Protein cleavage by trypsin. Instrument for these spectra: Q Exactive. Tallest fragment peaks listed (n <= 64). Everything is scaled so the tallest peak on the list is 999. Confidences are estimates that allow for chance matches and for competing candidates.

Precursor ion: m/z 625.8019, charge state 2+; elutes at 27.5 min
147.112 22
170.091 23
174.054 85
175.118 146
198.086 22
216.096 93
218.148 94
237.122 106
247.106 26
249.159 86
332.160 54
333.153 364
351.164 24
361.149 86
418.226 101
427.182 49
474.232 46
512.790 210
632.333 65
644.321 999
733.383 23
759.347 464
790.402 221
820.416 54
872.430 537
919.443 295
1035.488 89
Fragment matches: 644.321 y6, 872.430 y8, 759.347 y7, 418.226 y4, 218.148 y2, 216.096 b3, 1035.488 y9, 361.149 b4-H2O, 427.182 int(PEAE), 474.232 b5-H2O, 198.086 b3-H2O, 147.112 y1
Candidate: GGTYLDPEAEAK - 99%
PTMs: none; Calculated mass: 1249.5826 Da; Precursor mass error: +5.3 ppm; Matched intensity: 59%; Order taken from the database: G1-T3, P7-E8, A9-E10